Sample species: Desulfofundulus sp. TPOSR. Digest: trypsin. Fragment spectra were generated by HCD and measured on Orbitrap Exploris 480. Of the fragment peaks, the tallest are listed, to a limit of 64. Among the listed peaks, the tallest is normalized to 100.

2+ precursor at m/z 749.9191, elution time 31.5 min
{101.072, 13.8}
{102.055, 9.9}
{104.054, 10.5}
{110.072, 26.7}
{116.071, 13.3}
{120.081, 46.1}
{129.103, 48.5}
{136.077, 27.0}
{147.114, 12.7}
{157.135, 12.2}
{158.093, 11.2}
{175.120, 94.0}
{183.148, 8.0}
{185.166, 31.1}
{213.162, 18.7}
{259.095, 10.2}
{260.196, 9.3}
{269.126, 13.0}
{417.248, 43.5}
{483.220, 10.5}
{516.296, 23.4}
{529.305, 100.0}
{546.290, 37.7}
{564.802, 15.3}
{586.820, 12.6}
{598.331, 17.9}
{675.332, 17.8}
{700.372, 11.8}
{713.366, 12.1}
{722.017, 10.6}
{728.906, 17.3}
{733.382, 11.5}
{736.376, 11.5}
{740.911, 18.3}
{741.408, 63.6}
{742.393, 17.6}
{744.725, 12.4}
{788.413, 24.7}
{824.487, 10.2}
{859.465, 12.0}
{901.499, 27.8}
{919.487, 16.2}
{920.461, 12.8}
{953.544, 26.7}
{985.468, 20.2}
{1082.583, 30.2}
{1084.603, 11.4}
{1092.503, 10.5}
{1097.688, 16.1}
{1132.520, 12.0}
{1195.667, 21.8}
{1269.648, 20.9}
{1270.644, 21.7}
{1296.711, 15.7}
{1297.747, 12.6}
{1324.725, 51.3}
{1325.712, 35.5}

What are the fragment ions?
- 175.12: y1
- 417.25: y3
- 546.29: y4
- 675.33: y5
- 788.41: y6
- 901.50: y7
- 529.31: y8²⁺
- 586.82: y9²⁺
- 700.37: y11²⁺
- 213.16: b2
- 598.33: b5
- 824.49: b7
- 953.54: b8
- 1082.58: b9
- 1195.67: b10
- 1324.73: b11
- 158.09: y1-NH3
- 1269.65: y10-NH3
- 185.17: a2
- 1296.71: a11
- 740.91: precursor-H2O²⁺
- 741.41: precursor-NH3²⁺
- 259.10: internal EE
- 102.06: Imm-E
- 1270.64: y10-NH3 iso1

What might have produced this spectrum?
VLNDRLLEELER - 99%

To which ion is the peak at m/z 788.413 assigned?
The peak at m/z 788.413 is assigned to y6, which represents the last 6 residues (LEELER), charge 1+.

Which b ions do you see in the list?
b2, b5, b7, b8, b9, b10 and b11.